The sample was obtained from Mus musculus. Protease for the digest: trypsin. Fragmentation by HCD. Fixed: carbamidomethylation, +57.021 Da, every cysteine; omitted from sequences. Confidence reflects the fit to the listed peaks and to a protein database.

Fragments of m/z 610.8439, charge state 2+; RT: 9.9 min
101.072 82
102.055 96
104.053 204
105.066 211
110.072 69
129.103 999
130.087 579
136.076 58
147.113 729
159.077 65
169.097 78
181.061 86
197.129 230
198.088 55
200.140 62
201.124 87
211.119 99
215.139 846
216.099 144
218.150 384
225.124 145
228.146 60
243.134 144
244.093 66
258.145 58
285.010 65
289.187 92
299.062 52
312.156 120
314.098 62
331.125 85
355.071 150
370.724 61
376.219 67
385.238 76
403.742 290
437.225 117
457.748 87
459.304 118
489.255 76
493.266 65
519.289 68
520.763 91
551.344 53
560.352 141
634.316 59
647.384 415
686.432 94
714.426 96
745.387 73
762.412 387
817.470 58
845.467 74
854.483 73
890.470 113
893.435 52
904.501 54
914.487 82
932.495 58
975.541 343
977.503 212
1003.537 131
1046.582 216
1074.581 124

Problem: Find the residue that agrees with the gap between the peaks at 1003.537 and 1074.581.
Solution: The residue mass of alanine (A) is 71.037, which matches the gap of 71.044.

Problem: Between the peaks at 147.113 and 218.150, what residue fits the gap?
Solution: The gap amounts to 71.037; the matching residue is alanine (A) at residue mass 71.037.

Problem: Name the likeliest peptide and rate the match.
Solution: ARKLSSAMSAAK (99%)

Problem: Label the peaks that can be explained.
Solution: M immonium 104.053, y1-H2O 129.103, y1-NH3 130.087, y1 147.113, y2-H2O 200.140, y2-NH3 201.124, b2-NH3 211.119, y2 218.150, b2 228.146, y3 289.187, y4 376.219, b9-H2O^2+ 457.748, b10-H2O^2+ 493.266, a7 686.432, b7 714.426, a8 817.470, b8 845.467, a9 904.501, b9-H2O 914.487, b9 932.495, a10 975.541, b10 1003.537, a11 1046.582, b11 1074.581
Looks chimeric with: ELSQDSTGRVK, 2+, precursor 610.32. Ions: b2 243.134, y4 459.304, y5 560.352, y6 647.384, y7 762.412, y8 890.470, y9 977.503